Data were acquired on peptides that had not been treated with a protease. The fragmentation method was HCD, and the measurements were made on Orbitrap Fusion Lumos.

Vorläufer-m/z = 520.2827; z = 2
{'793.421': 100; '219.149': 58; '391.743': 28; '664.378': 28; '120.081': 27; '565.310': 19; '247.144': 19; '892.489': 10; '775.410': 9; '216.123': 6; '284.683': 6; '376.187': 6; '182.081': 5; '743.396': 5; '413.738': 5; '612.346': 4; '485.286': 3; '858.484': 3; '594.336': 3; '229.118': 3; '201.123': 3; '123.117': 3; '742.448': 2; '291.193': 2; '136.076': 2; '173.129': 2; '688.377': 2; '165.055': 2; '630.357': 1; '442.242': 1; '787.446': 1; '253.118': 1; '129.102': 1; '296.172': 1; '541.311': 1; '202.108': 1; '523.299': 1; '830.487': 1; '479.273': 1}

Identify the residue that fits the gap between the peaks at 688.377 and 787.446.
A gap of 99.069 fits valine (V), residue mass 99.068.

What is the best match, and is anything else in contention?
FVEVGRVAY (prob. 99%)

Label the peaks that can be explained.
182.081: y1+ | 253.118: y2+ | 565.310: y5+ | 664.378: y6+ | 793.421: y7+ | 892.489: y8+ | 247.144: b2+ | 376.187: b3+ | 688.377: b6+ | 787.446: b7+ | 858.484: b8+ | 775.410: y7-H2O+ | 219.149: a2+ | 830.487: a8+ | 201.123: internal VE-CO | 229.118: internal VE | 442.242: internal EVGR | 120.081: F immonium | 136.076: Y immonium

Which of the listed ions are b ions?
b2, b3, b6, b7 and b8.

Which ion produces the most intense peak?
m/z 793.421 is identified as y7+, representing the last 7 residues (EVGRVAY), charge 1+.

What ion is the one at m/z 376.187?
The ion at m/z 376.187 is b3+, corresponding to the first 3 residues (FVE), charge 1+.

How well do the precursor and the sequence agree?
Compared with the calculated m/z (520.2822), the error amounts to +1.0 ppm.